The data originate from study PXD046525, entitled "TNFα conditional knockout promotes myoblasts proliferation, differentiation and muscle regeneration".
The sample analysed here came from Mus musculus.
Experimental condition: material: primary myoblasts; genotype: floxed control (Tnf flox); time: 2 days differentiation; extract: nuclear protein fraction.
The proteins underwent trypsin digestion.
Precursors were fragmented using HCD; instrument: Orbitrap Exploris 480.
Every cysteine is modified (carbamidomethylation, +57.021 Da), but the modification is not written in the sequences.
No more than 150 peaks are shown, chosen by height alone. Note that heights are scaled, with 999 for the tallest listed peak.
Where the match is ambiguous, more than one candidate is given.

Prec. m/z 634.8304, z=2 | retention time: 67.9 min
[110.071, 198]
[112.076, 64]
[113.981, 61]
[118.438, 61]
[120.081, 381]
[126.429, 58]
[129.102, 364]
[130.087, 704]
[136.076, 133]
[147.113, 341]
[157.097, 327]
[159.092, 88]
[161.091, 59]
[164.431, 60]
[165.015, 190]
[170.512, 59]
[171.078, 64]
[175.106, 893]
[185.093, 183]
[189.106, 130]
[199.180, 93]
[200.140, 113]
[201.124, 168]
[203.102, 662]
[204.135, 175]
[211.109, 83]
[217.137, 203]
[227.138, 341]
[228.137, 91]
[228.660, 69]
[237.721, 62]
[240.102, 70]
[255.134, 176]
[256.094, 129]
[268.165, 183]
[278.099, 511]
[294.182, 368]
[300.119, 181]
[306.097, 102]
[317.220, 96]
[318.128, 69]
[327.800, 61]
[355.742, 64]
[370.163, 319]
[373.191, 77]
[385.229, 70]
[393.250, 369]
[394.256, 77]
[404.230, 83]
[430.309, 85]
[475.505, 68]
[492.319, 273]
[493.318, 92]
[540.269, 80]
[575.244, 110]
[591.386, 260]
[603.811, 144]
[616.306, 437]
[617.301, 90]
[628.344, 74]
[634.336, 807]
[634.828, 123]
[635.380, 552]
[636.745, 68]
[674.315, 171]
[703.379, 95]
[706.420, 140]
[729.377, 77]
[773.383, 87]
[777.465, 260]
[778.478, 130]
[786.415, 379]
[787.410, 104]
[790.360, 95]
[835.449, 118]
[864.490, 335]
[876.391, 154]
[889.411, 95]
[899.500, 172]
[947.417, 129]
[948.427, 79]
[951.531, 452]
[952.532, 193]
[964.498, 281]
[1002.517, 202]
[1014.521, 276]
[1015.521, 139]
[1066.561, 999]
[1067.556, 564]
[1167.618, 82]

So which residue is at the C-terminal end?
K, that is, lysine.

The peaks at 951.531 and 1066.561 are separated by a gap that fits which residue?
The spacing of 115.030 matches asparagine (N) with deamidation, whose residue mass is 115.027.

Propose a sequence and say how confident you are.
TTN(deam)SSWVVVFK 0.99

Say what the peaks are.
F immonium: 120.081
y1-H2O+: 129.102
y1-NH3+: 130.087
y1+: 147.113
W immonium: 159.092
a2+: 175.106
b2-H2O+: 185.093
b2+: 203.102
y2+: 294.182
b3-H2O+: 300.119
b3+: 318.128
y3+: 393.250
y3+ iso1: 394.256
y4+: 492.319
y4+ iso1: 493.318
y5+: 591.386
prec++: 634.828
y6+: 777.465
y7+: 864.490
y8+: 951.531
y8+ iso1: 952.532
y9+: 1066.561
y9+ iso1: 1067.556
y10+: 1167.618

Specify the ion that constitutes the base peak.
The peak at m/z 1066.561 is the ion y9+, which here means the last 9 residues (NSSWVVVFK), charge 1+.

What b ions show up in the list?
b2 and b3.

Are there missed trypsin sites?
No missed cleavages.